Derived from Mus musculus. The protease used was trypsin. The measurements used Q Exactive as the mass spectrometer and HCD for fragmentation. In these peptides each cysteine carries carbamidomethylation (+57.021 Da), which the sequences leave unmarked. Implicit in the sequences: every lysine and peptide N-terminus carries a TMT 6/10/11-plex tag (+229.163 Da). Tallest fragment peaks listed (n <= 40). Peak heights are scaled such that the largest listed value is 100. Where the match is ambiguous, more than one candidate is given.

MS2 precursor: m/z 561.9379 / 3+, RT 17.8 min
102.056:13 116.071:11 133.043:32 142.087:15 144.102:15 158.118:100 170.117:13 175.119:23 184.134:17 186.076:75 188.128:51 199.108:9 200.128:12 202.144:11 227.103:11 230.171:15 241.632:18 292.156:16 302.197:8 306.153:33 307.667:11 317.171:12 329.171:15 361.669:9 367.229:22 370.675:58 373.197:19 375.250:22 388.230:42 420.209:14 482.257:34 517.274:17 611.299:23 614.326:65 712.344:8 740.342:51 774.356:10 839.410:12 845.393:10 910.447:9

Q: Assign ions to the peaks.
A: 102.06 imm. E, 133.04 imm. C(cam), 175.12 y1, 199.11 internal PE-28, 227.10 internal PE, 230.17 cleaved tag, 241.63 b2(2+), 306.15 b3(2+), 307.67 y6(2+), 361.67 b4-18(2+), 367.23 b1, 370.68 b4(2+), 388.23 y4, 420.21 b5(2+), 482.26 b2, 517.27 y5, 611.30 b3, 614.33 y6, 712.34 a4, 740.34 b4, 774.36 y7, 839.41 b5, 845.39 y8, 910.45 b6

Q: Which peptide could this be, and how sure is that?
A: HDEEVACPEGGVR, probability 99%

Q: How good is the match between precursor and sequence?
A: From the calculated m/z, 561.9368, an error of +2.0 ppm follows.

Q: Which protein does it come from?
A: Lysyl oxidase homolog 2 (Loxl2, P58022), residues 526 to 538.

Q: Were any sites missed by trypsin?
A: None were missed.